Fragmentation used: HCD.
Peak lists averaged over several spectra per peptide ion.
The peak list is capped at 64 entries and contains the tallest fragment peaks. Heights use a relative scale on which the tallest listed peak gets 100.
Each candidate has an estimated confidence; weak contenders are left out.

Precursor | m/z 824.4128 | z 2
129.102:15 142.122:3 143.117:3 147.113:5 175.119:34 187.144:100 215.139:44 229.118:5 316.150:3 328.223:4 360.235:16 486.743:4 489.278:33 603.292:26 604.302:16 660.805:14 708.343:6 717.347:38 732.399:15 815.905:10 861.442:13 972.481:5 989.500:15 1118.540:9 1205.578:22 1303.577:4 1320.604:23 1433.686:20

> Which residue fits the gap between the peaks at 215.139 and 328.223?
The interval measures 113.084 and matches leucine or isoleucine (L/I), residue mass 113.084.

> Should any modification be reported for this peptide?
No, there is none to report.

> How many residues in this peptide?
It has 14 residues.

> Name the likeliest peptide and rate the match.
TILDSEQEKDEGKR, 99%

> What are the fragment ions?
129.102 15 unassigned
142.122 3 unassigned
143.117 3 unassigned
147.113 5 unassigned
175.119 34 y1
187.144 100 a2
215.139 44 b2
229.118 5 internal-LD
316.150 3 internal-LDS
328.223 4 b3
360.235 16 y3
486.743 4 y8-17^2+
489.278 33 y4
603.292 26 y10^2+
604.302 16 y5
660.805 14 y11^2+
708.343 6 y12-18^2+
717.347 38 y12^2+
732.399 15 y6
815.905 10 precursor-17^2+
861.442 13 y7
972.481 5 y8-17
989.500 15 y8
1118.540 9 y9
1205.578 22 y10
1303.577 4 y11-17
1320.604 23 y11
1433.686 20 y12

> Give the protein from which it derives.
ATP-dependent lipid A-core flippase (msbA, P60752), residues 320 to 333.

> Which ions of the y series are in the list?
y1, y3, y4, y5, y6, y7, y8, y9, y10, y11 and y12.

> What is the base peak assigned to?
The ion a2 accounts for m/z 187.144: the first 2 residues (TI), charge 1+, minus CO.

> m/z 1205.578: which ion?
The annotation at m/z 1205.578 is y10, which stands for the last 10 residues (SEQEKDEGKR), charge 1+.